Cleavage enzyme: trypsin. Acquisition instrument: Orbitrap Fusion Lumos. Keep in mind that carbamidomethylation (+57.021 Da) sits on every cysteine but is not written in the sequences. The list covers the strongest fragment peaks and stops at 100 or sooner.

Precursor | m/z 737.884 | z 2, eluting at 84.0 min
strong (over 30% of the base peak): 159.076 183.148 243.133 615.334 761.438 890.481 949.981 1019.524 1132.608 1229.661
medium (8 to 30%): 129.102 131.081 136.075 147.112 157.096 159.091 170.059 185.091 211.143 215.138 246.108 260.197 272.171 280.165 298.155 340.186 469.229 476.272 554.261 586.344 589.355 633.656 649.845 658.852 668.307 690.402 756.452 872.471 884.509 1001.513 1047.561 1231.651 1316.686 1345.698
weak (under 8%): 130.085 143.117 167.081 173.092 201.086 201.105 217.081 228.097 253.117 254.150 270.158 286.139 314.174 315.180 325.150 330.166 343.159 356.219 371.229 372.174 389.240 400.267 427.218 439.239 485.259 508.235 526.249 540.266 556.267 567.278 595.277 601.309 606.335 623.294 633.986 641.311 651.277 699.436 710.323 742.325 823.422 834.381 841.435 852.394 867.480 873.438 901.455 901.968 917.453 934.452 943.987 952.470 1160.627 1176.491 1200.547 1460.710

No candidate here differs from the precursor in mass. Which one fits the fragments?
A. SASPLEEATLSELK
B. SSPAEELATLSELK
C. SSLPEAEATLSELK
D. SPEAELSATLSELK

(A)

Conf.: near certain
Interpreted peaks:
y1	147.11
y2	260.20
y3	389.24
y4	476.27
y5	589.36
y6	690.40
y7	761.44
y8	890.48
y9	1019.52
y10	1132.61
y11	1229.66
y11++	615.33
y12	1316.69
y12++	658.85
b2	159.08
b3	246.11
b4	343.16
y1-H2O	129.10
y1-NH3	130.09
y3-H2O	371.23
y8-H2O	872.47
y9-H2O	1001.51
y11-H2O++	606.34
y12-H2O++	649.85
b3-H2O	228.10
b4-H2O	325.15
b6-H2O	567.28
a2	131.08
SP-CO internal	157.10
SP-H2O internal	167.08
AT internal	173.09
PL-CO internal	183.15
SP internal	185.09
EA internal	201.09
PL internal	211.14
TL internal	215.14
SE internal	217.08
LE internal	243.13
LSE internal	330.17
PLE internal	340.19
LEE internal	372.17
SPLE internal	427.22
PLEE internal	469.23
PLEEA internal	540.27
PLEEAT internal	641.31